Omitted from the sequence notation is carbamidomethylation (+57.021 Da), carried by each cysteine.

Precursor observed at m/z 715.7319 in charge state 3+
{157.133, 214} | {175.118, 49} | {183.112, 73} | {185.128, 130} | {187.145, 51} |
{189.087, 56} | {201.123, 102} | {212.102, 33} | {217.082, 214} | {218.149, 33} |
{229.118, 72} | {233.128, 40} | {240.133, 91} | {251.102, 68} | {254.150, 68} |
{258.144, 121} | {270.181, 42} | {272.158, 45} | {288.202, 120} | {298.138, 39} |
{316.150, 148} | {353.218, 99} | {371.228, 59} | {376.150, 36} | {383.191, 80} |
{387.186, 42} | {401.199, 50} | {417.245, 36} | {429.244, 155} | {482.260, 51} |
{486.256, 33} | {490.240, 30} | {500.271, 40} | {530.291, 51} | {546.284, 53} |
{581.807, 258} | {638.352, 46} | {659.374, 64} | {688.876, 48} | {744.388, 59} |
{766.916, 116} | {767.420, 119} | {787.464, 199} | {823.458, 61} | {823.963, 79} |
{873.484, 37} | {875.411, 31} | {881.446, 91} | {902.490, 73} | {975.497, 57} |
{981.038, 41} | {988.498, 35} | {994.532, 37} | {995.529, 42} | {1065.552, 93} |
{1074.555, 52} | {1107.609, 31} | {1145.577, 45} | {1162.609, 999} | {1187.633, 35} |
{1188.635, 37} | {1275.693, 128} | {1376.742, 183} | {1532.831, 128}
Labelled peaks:
  1162.609 y9
  581.807 y9++
  217.082 internal SE
  157.133 a2
  787.464 y6
  1376.742 y11
  316.150 internal SEV
  185.128 b2
  1532.831 y13
  1275.693 y10
  258.144 internal GVT
  288.202 y2
  767.420 y13++ isotope
  766.916 y13++
  201.123 internal LS
  353.218 internal KLE-H2O
  1065.552 y8
  240.133 internal GVT-H2O
  383.191 b4-H2O
  823.963 y14++ isotope
  902.490 y7
  183.112 internal LS-H2O
  229.118 internal EV
  254.150 b3-H2O
  659.374 y5
  823.458 y14++
  371.228 internal KLE
  189.087 internal SE-CO
  546.284 y4
  482.260 b5-H2O
  401.199 b4
  175.118 y1
  688.876 y11++
  638.352 y10++
  272.158 b3
  1145.577 y9-NH3
  270.181 internal VIG
  981.038 y17++
  500.271 b5
  298.138 internal SEV-H2O
  376.150 internal PYD
  417.245 y3
  486.256 internal DKLE
Best candidate: ALSEVIGVTLPYDKLEEIR
Conf.: 0.99
Modified residues: none
Matched intensity: 82%
Measured neutral mass: 2144.174 Da
Order taken from the database: A1-L2, G7-V8

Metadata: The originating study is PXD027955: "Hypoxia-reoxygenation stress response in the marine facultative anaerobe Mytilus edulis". The material is from Mytilus edulis. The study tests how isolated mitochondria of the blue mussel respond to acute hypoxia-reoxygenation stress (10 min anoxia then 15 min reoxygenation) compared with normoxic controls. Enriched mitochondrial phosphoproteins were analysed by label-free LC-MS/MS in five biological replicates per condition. Sample conditions: material: digestive gland mitochondria; extract: phosphoprotein enrichment; treatment: hypoxia-reoxygenation (10 min anoxia, 15 min reoxygenation). Enzymatic digestion was performed using trypsin. The mass spectrometer was Q Exactive.